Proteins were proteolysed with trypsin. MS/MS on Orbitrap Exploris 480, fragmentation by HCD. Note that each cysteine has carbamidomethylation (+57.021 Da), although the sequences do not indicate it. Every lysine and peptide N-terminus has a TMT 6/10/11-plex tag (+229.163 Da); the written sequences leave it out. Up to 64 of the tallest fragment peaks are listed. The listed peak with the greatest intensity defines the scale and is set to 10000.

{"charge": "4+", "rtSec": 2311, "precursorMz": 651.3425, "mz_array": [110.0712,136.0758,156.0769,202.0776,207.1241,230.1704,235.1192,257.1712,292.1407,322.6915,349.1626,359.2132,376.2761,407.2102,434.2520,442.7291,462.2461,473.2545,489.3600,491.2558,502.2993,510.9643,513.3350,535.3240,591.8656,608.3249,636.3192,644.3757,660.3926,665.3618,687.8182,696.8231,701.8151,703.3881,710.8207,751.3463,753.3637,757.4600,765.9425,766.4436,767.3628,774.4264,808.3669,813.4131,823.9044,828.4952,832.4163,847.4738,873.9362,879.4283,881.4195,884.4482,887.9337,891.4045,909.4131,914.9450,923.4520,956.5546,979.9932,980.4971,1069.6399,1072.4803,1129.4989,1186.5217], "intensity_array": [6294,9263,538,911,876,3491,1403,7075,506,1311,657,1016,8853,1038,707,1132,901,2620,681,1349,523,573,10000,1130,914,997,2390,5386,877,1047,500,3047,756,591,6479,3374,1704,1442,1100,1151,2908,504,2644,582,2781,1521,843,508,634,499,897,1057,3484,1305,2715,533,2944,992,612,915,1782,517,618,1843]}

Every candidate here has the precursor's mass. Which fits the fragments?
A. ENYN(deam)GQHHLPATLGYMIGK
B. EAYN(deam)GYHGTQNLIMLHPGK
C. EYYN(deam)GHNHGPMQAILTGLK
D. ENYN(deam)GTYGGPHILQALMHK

D, which is ENYN(deam)GTYGGPHILQALMHK.

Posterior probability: 99%
Identified fragments: 376.2761 y1, 513.3350 y2, 257.1712 y2++, 644.3757 y3, 322.6915 y3++, 757.4600 y4, 828.4952 y5, 956.5546 y6, 1069.6399 y7, 535.3240 y7++, 591.8656 y8++, 660.3926 y9++, 765.9425 y12++, 510.9643 y12+++, 847.4738 y13++, 359.2132 b1, 473.2545 b2, 636.3192 b3, 751.3463 b4, 808.3669 b5, 909.4131 b6, 1072.4803 b7, 1129.4989 b8, 1186.5217 b9, 710.8207 b11++, 767.3628 b12++, 823.9044 b13++, 887.9337 b14++, 923.4520 b15++, 979.9932 b16++, 891.4045 b6-H2O, 701.8151 b11-H2O++, 879.4283 b14-NH3++, 914.9450 b15-NH3++, 608.3249 a3, 881.4195 a6, 207.1241 int PH-CO, 235.1192 int PH, 292.1407 int GPH, 349.1626 int GGPH, 110.0712 immonium H, 136.0758 immonium Y, 230.1704 tag ion, 766.4436 y12++ isotope, 980.4971 b16++ isotope